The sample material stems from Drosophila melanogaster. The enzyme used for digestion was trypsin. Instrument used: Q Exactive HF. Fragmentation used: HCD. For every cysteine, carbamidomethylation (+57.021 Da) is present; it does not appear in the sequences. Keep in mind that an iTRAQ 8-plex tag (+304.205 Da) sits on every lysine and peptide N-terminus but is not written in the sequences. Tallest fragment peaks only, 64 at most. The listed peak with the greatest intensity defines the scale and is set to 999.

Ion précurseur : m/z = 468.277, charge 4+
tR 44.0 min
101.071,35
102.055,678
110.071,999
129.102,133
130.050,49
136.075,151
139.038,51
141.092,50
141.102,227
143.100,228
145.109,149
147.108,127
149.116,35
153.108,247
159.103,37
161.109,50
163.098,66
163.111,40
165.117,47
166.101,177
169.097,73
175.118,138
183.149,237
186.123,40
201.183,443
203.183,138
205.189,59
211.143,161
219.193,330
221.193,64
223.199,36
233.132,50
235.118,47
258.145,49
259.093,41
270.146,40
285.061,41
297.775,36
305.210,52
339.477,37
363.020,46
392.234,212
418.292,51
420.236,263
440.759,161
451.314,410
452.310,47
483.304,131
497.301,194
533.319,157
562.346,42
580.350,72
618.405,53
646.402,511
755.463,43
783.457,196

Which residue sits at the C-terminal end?
That is lysine (K).

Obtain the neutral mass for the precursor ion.
Mass (neutral) 1869.079 Da, computed as (m/z − 1.00728) × 4.

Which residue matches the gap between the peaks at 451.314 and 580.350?
Spacing 129.036 -> glutamate (E), residue mass 129.043.

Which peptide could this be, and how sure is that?
DLLHPLPAEEK
Confidence: confident
Other possibilities: nothing close

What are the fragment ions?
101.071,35 unassigned
102.055,678 immonium E
110.071,999 immonium H
129.102,133 unassigned
130.050,49 unassigned
136.075,151 unassigned
139.038,51 unassigned
141.092,50 unassigned
141.102,227 unassigned
143.100,228 unassigned
145.109,149 unassigned
147.108,127 unassigned
149.116,35 unassigned
153.108,247 unassigned
159.103,37 unassigned
161.109,50 unassigned
163.098,66 unassigned
163.111,40 unassigned
165.117,47 unassigned
166.101,177 unassigned
169.097,73 unassigned
175.118,138 unassigned
183.149,237 unassigned
186.123,40 unassigned
201.183,443 unassigned
203.183,138 unassigned
205.189,59 unassigned
211.143,161 unassigned
219.193,330 unassigned
221.193,64 unassigned
223.199,36 unassigned
233.132,50 unassigned
235.118,47 unassigned
258.145,49 unassigned
259.093,41 unassigned
270.146,40 unassigned
285.061,41 unassigned
297.775,36 unassigned
305.210,52 tag ion
339.477,37 unassigned
363.020,46 unassigned
392.234,212 b4²⁺
418.292,51 unassigned
420.236,263 b1
440.759,161 b5²⁺
451.314,410 y1
452.310,47 unassigned
483.304,131 unassigned
497.301,194 b6²⁺
533.319,157 b2
562.346,42 y2-H2O
580.350,72 y2
618.405,53 a3
646.402,511 b3
755.463,43 a4
783.457,196 b4

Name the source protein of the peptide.
40S ribosomal protein S27 (RpS27, Q9VBU9), residues 6 to 16.

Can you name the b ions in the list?
b1, b2, b3, b4, b5 and b6.

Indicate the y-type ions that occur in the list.
y1 and y2.